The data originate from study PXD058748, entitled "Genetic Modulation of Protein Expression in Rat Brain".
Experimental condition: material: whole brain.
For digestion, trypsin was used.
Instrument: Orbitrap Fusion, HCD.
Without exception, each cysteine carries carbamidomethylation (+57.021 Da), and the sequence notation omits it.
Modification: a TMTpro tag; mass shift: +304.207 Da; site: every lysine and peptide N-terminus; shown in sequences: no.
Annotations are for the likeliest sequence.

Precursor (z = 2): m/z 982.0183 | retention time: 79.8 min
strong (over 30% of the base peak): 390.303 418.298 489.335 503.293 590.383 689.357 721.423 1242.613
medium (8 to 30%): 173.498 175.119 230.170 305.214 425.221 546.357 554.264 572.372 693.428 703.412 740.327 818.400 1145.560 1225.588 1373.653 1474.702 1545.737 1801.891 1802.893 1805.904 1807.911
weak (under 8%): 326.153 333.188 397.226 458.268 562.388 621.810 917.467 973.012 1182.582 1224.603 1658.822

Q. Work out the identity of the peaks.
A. 175.119 y1 | 305.214 tag ion | 326.153 internal MPP | 333.188 y3 | 390.303 a1 | 418.298 b1 | 425.221 internal PPMV | 489.335 b2 | 503.293 y5 | 554.264 internal PPMVE | 562.388 a3 | 572.372 b3-H2O | 590.383 b3 | 621.810 y12^2 | 689.357 y7 | 693.428 a4 | 703.412 b4-H2O | 721.423 b4 | 818.400 y8 | 917.467 y9 | 973.012 precursor-H2O^2 | 1145.560 y11 | 1224.603 y12-H2O | 1225.588 y12-NH3 | 1242.613 y12 | 1373.653 y13 | 1474.702 y14 | 1545.737 y15

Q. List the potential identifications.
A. LATMPPMVEGEGLASR (0.99)

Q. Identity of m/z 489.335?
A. The peak at m/z 489.335 is b2: the first 2 residues (LA), charge 1+.

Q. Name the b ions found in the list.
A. b1, b2, b3 and b4.

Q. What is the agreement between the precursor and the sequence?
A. Theoretical m/z 982.0192; mass error -0.9 ppm.